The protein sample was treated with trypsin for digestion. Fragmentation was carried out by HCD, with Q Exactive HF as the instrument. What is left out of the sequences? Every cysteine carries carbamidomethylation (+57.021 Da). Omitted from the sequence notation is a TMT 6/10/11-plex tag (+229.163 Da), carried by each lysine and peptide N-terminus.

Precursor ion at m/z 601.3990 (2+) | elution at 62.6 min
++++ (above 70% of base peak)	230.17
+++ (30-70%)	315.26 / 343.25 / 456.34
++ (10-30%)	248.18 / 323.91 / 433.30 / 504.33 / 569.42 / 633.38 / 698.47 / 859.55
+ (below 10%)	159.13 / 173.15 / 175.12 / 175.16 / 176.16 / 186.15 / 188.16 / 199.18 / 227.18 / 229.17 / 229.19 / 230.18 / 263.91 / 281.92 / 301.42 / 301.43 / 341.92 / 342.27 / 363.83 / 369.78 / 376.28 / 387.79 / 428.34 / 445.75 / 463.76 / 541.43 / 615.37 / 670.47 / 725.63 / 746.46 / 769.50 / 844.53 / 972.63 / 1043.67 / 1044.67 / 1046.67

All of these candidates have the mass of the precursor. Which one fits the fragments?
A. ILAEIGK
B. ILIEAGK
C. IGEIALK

B fits best.

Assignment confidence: 99%
Identified fragments: y1 +K (376.28); y2 +G (433.30); y3 +A (504.33); y4 +E (633.38); y5 +I (746.46); y6 +L (859.55); b1 +I (343.25); b2 +L (456.34); b3 +I (569.42); b4 +E (698.47); b5 +A (769.50); y4-H2O (615.37); a1 (315.26); a2 (428.34); a3 (541.43); a4 (670.47); int(LI-CO) (199.18); int(LI) (227.18); intact tag (230.17)